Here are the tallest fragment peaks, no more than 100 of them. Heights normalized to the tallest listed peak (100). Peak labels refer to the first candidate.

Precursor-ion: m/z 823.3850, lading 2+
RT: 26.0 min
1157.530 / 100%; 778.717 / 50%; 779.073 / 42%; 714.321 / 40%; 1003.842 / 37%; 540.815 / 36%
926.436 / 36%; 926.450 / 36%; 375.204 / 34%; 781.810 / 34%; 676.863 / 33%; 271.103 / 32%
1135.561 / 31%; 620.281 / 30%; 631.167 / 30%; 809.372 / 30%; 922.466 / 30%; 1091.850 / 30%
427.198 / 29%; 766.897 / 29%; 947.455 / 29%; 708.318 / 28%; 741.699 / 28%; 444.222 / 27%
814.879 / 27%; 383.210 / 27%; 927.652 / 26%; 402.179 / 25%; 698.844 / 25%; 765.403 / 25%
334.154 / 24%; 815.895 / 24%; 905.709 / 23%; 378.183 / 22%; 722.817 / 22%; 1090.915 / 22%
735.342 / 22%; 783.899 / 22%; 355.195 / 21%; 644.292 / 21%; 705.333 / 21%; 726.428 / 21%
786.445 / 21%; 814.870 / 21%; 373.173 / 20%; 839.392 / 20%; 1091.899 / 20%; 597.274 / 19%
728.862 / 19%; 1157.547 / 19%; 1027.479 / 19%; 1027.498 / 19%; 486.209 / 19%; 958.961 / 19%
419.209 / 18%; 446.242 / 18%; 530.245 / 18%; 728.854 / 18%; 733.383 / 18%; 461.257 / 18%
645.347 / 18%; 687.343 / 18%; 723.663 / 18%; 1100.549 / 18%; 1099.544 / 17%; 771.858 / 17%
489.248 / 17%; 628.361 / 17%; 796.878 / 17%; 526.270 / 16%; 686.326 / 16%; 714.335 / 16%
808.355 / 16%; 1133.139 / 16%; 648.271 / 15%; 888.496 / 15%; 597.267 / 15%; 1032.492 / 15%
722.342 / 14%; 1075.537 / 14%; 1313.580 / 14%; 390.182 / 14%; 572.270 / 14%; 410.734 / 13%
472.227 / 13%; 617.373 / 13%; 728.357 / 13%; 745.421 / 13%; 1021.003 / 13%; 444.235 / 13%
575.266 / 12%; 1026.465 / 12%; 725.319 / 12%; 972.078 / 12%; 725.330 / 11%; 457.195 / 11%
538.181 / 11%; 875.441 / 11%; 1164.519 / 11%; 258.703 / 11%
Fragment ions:
ion	m/z
y5	597.267
y6	725.319
y9	1026.465
y10	1157.530
y13(2+)	714.335
b4	390.182
b5	489.248
b6	620.281
b8	808.355
b11	1164.519
y13-18(2+)	705.333
b5-17	472.227
b10-17	1032.492
parent-17(2+)	814.870
Hits:
- FANGVMTSIQDRYGS | high
Modified residues: none; Calculated monoisotopic mass: 1644.7566 Da; Error: -0.7 ppm; Matched intensity: 14%; Backbone bonds with an ion: 8 of 14; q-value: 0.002; Taxon: Mus musculus; Neutral mass: 1644.755 Da; Order not fixed by the main ion series: F1-A2, N3-G4, T7-S8, R12-S15

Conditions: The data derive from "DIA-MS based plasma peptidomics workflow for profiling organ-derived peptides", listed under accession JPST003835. Biological source: Mus musculus. Conditions of this sample: material: pancreas; extract: endogenous peptide extract. The peptides under study were measured in the absence of a protease digestion step. Which instrument? timsTOF HT.